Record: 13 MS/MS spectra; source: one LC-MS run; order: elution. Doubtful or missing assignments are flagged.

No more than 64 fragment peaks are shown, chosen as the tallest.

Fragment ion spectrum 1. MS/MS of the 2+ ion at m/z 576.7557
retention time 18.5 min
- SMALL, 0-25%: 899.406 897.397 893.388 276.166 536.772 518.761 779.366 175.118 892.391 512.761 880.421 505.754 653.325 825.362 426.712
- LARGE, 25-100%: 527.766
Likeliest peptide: (tmtpro)-STC(cam)GS(ph)TR
Conf.: strong
Peaks accounted for: y1 175.118, y2 276.166, parent-H3PO4++ 527.766, b3 653.325, b5-H3PO4 779.366, b6-H3PO4 880.421

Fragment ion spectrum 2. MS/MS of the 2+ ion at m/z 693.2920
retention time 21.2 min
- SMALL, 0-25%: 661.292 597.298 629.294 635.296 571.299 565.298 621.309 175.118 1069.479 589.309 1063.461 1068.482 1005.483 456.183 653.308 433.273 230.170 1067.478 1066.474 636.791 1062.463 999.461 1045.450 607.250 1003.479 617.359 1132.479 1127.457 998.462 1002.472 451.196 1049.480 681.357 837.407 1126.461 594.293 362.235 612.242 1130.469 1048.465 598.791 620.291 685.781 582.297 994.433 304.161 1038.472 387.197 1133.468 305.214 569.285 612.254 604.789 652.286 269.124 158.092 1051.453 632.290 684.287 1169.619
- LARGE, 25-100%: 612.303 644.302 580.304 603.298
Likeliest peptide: (tmtpro)-GAM(ox)TSS(ph)M(ox)ER
Conf.: weak
Other contenders: (tmtpro)-GAM(ox)TS(ph)SM(ox)ER - weak
The peaks do not settle the modification site.
Peaks accounted for (top candidate): y1-NH3 158.092, y1 175.118, y2 304.161, whole tag 305.214, b1 362.235, y3-CH4SO 387.197, b2 433.273, y3 451.196, b3 580.304, y5-H3PO4 607.250, b4-CH4SO 617.359, parent-H3PO4++ 644.302, parent-CH4SO++ 661.292, b4 681.357, parent-H2O++ 684.287, b6-H3PO4 837.407

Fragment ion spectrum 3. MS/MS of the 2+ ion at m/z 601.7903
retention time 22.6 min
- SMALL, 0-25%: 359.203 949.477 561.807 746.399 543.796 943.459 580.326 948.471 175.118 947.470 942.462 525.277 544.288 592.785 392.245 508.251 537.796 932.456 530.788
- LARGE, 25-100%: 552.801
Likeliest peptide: (tmtpro)-STSPS(ph)PSR
Conf.: very strong
Peaks accounted for: y1 175.118, y3 359.203, b1 392.245, y5-H3PO4 525.277, parent-H3PO4++ 552.801, b3 580.326, parent-H2O++ 592.785, b5-H3PO4 746.399

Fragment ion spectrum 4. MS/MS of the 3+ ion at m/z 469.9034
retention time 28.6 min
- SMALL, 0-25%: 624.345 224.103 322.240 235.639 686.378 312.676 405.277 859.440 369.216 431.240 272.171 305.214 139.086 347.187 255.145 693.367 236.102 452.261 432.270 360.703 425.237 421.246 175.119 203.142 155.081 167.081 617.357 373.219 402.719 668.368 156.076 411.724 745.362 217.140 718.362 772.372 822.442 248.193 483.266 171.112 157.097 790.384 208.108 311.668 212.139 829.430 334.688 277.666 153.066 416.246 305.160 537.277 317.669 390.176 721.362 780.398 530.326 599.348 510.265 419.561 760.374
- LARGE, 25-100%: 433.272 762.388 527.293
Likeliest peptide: (tmtpro)-QPSS(ph)PGPTPR
Conf.: very strong
Peaks accounted for: int PG 155.081, y1 175.119, y4++ 235.639, y2-NH3 255.145, y2 272.171, whole tag 305.214, y6++ 312.676, y7-H3PO4++ 347.187, y3 373.219, a1 405.277, b1 433.272, y4-H2O 452.261, y5-NH3 510.265, y5 527.293, b2 530.326, b3-H2O 599.348, b3 617.357, y6 624.345, b4-H3PO4 686.378, y7-H3PO4 693.367, y8-H3PO4 780.398

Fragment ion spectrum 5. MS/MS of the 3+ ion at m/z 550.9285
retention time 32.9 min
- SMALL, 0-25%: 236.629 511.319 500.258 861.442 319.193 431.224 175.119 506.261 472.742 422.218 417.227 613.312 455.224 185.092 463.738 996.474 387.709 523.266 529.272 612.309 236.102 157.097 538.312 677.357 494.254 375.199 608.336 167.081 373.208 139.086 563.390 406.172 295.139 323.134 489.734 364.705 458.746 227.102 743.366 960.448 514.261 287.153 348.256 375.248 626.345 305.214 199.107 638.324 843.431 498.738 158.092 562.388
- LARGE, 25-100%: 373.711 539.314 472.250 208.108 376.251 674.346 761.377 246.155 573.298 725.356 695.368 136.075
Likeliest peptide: (tmtpro)-AYSS(ph)PSTTPEAR
Conf.: strong
Peaks accounted for: immonium Y 136.075, int PS-CO 157.097, y1-NH3 158.092, int PS-H2O 167.081, y1 175.119, int PS 185.092, int TP 199.107, int PE 227.102, y4++ 236.629, y2 246.155, y5++ 287.153, whole tag 305.214, a1 348.256, y3 375.199, b1 376.251, y4-NH3 455.224, y4 472.250, a2 511.319, b2 539.314, y5 573.298, b3-H2O 608.336, b3 626.345, y6 674.346, b4-H3PO4 695.368, y7-H2O 743.366, y7 761.377

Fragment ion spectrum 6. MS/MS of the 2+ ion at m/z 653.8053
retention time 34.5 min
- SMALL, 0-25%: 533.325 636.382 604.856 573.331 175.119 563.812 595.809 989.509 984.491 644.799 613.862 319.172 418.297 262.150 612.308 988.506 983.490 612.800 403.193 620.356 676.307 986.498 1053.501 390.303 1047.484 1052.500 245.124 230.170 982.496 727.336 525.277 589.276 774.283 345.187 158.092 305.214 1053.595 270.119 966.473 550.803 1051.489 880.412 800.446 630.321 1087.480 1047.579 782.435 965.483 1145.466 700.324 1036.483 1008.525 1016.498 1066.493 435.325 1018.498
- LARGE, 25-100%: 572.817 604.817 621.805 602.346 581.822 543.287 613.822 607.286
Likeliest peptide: (tmtpro)-LDS(ph)PTM(ox)SR
Conf.: very strong
Peaks accounted for: y1-NH3 158.092, y1 175.119, y2-NH3 245.124, y2 262.150, whole tag 305.214, y3-CH4SO 345.187, a1 390.303, b1 418.297, b2 533.325, y5-CH4SO 543.287, y5-H2O 589.276, b3-H3PO4 602.346, parent-H3PO4++ 604.817, y5 607.286, parent-CH4SO++ 621.805, parent-H2O++ 644.799, y6-H3PO4 676.307, b3 700.324, y6 774.283, b5-H3PO4 800.446, b5-H2O 880.412

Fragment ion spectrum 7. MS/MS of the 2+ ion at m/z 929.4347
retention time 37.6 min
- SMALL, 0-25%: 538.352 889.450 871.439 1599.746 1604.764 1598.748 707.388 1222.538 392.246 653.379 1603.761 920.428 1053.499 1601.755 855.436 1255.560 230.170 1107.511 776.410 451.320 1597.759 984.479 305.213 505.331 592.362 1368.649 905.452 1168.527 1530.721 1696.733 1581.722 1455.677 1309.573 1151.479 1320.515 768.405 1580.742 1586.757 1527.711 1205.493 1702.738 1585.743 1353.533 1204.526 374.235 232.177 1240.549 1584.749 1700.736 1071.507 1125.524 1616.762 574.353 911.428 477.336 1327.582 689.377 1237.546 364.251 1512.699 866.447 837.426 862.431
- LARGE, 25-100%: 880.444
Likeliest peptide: (tmtpro)-SLSDS(ph)ESDDSK(tmtpro)
Conf.: very strong
Peaks accounted for: whole tag 305.213, a1 364.251, b1 392.246, y1 451.320, a2 477.336, b2 505.331, y2 538.352, b3-H2O 574.353, b3 592.362, y3 653.379, b4-H2O 689.377, b4 707.388, y4 768.405, b5-H3PO4 776.410, y5-H2O 837.426, y5 855.436, parent-H3PO4++ 880.444, b6-H3PO4 905.452, parent-H2O++ 920.428, y6 984.479, y7-H3PO4 1053.499, b8-H3PO4 1107.511, y7 1151.479, y8-H3PO4 1168.527, b8 1205.493, b9-H3PO4 1222.538, y9-H3PO4 1255.560, b10-H3PO4 1309.573, b9 1320.515, y9 1353.533, y10-H3PO4 1368.649

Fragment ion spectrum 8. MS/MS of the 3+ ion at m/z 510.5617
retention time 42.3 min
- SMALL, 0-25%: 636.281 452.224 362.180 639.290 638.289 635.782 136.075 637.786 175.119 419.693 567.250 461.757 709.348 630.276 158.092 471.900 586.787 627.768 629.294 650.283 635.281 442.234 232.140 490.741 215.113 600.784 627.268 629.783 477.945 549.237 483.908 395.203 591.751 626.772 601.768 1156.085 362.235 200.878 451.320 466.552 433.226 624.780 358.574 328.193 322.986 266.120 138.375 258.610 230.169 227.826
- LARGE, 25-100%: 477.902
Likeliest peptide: (tmtpro)-GYS(ph)DRDGYGR
Conf.: very strong
Peaks accounted for: immonium Y 136.075, y1-NH3 158.092, y1 175.119, y2-NH3 215.113, y2 232.140, y6++ 362.180, b1 362.235, y3 395.203, y7++ 419.693, b5-H3PO4++ 433.226, y4 452.224, parent-H3PO4+++ 477.902, b6-H3PO4++ 490.741, y5-H2O 549.237, y5 567.250, b8-H3PO4++ 600.784, b9-H3PO4++ 629.294, b4-H3PO4 709.348

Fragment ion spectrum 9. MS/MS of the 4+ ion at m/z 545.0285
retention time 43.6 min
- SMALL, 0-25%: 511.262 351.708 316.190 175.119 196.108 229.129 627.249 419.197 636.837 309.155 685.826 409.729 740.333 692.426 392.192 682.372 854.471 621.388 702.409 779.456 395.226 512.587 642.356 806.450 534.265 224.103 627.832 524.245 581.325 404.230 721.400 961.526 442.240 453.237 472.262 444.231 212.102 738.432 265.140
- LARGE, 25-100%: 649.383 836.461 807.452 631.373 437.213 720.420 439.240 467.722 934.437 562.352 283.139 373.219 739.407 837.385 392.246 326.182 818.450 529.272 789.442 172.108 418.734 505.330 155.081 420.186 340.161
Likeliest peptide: (tmtpro)-SLGSASPGPGQPPLSS(ph)PTR
Conf.: strong
Peaks accounted for: int PG 155.081, y1 175.119, int GPG 212.102, y5-H3PO4++ 265.140, int PGQ 283.139, int PGPG 309.155, int GPGQ 340.161, y3 373.219, b1 392.246, int PPLS 395.226, y8-H3PO4++ 418.734, y7++ 419.197, int PGPGQ 437.213, y4-H3PO4 442.240, y8++ 467.722, b2 505.330, y5-H3PO4 529.272, int PGPGQP 534.265, b3 562.352, a4 621.388, y5 627.249, b4-H2O 631.373, y13-H3PO4++ 636.837, y6-H3PO4 642.356, b4 649.383, y13++ 685.826, a5 692.426, b5-H2O 702.409, b5 720.420, y7-H3PO4 739.407, y6 740.333, a6 779.456, b6-H2O 789.442, b6 807.452, y8-H3PO4 836.461, y7 837.385, y8 934.437, b8 961.526

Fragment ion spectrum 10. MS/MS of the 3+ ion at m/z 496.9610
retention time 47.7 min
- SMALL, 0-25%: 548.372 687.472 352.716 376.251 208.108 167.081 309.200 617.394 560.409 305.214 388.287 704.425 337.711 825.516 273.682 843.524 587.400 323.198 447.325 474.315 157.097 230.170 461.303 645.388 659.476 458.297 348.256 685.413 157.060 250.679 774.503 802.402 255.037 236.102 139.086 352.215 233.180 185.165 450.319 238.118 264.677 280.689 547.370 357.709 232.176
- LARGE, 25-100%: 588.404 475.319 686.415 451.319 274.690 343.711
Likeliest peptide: (tmtpro)-AVIVSS(ph)PK(tmtpro)
Conf.: very strong
Peaks accounted for: int SS(ph) 255.037, y2++ 274.690, whole tag 305.214, y3-H3PO4++ 309.200, a1 348.256, y4-H3PO4++ 352.716, b1 376.251, a2 447.325, y1 451.319, b2 475.319, y2 548.372, a3 560.409, b3 588.404, y3-H3PO4 617.394, a4 659.476, b4 687.472, y4-H3PO4 704.425, b5 774.503, y4 802.402, b6-H3PO4 843.524

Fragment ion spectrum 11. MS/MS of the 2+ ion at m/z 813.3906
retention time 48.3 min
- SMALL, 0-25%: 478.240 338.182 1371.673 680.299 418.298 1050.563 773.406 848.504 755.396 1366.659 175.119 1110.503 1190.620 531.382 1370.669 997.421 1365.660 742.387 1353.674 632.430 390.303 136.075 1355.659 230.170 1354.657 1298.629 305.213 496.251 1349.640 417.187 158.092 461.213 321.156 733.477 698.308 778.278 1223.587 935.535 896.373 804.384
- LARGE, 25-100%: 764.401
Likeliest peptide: (tmtpro)-LITTDSDGT(ph)YR
Conf.: very strong
Peaks accounted for: immonium Y 136.075, y1-NH3 158.092, y1 175.119, whole tag 305.213, y2-NH3 321.156, y2 338.182, a1 390.303, b1 418.298, y4-H3PO4 478.240, b2 531.382, b3 632.430, y6-H3PO4 680.299, b4 733.477, parent-H3PO4++ 764.401, y6 778.278, parent-H2O++ 804.384, b5 848.504, y8-H3PO4 896.373, b6 935.535, y9-H3PO4 997.421, b7 1050.563, y10-H3PO4 1110.503, b9-H3PO4 1190.620, b10-H3PO4 1353.674

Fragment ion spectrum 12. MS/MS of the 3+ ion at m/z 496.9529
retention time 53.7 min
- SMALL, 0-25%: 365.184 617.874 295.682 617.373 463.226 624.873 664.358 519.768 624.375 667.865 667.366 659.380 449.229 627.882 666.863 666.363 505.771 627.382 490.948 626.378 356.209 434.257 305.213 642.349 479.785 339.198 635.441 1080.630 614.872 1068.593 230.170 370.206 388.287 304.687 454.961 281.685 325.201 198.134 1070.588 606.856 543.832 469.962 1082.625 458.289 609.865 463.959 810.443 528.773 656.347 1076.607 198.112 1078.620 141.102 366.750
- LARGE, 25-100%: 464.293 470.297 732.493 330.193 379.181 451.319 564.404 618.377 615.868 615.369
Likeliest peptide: (tmtpro)-ERS(ph)PALK(tmtpro)
Conf.: very strong
Peaks accounted for: b2++ 295.682, whole tag 305.213, b3-H3PO4++ 330.193, y4++ 366.750, b3++ 379.181, b1 434.257, y1 451.319, b5++ 463.226, parent-H3PO4+++ 464.293, parent-H2O+++ 490.948, b6++ 519.768, y2 564.404, y3 635.441, b3-H3PO4 659.380, y4 732.493

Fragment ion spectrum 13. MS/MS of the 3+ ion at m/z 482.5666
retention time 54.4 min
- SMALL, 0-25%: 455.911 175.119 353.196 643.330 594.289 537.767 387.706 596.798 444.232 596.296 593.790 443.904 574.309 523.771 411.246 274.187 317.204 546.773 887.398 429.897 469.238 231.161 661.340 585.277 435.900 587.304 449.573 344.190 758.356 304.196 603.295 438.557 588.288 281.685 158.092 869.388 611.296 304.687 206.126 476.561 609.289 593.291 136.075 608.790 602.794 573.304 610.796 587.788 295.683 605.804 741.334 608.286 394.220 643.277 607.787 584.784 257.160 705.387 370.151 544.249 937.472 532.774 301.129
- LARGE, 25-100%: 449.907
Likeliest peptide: (tmtpro)-REDS(ph)YHVR
Conf.: very strong
Peaks accounted for: immonium Y 136.075, y1-NH3 158.092, y1 175.119, y3++ 206.126, b1++ 231.161, y2-NH3 257.160, y2 274.187, b2++ 295.683, int YH 301.129, b3-H2O++ 344.190, b3++ 353.196, b4-H3PO4++ 387.706, y3-NH3 394.220, y3 411.246, parent-H3PO4+++ 449.907, b5-H3PO4++ 469.238, parent-H2O+++ 476.561, b6-H3PO4++ 537.767, y4 574.309, b7-H3PO4++ 587.304, y5-H3PO4 643.330, b3 705.387, y6-H3PO4 758.356, y7-H3PO4 887.398, b5-H3PO4 937.472

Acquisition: Source organism: Homo sapiens. Experimental condition: run type: fraction series; extract: Fe-NTA phosphopeptide enrichment; fraction: 8. The peptides result from digestion with trypsin. Data were collected with HCD fragmentation on Orbitrap Ascend.